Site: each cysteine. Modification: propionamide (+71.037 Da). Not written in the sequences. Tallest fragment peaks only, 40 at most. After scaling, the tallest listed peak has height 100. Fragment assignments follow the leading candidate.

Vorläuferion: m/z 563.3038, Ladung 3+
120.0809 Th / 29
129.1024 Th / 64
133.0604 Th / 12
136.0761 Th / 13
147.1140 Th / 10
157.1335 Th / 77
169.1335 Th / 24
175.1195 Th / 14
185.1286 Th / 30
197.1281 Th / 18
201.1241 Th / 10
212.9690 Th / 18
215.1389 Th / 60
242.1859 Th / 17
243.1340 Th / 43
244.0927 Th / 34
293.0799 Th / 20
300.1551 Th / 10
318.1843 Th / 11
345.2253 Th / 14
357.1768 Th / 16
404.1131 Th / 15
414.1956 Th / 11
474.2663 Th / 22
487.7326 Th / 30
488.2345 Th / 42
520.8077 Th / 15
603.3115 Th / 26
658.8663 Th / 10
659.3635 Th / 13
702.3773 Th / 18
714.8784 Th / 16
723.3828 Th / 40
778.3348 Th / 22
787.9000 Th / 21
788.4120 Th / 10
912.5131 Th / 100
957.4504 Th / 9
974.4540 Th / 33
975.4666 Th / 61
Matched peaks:
* 175.1195 = y1
* 345.2253 = y3
* 474.2663 = y4
* 603.3115 = y5
* 702.3773 = y6
* 912.5131 = y8
* 520.8077 = y9++
* 658.8663 = y11++
* 723.3828 = y12++
* 787.9000 = y13++
* 243.1340 = b2
* 714.8784 = y12-NH3++
* 215.1389 = a2
* 300.1551 = internal EGL
* 659.3635 = y11++ isotope
Best candidate: LEEM(diox)LKPLVEEGLR
Conf.: strong, 90%
Calculated monoisotopic mass: 1686.8862 Da
Error: +2.0 ppm
Intensity explained: 40%
Cleavages seen: 10 of 13
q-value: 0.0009
Source protein: Delta-aminolevulinic acid dehydratase (ALAD, Q58DK5)
Position in protein: 61-74
Organism: Bos taurus
Observed mass: 1686.890 Da

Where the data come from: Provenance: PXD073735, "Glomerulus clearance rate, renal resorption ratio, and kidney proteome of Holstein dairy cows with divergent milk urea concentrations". Organism of origin: Bos taurus. Sample conditions: strain: German Holstein; material: kidney cortex and medulla; medium: total mixed ration, 15% crude protein. The peptides result from digestion with trypsin. MS/MS acquired on Q Exactive HF.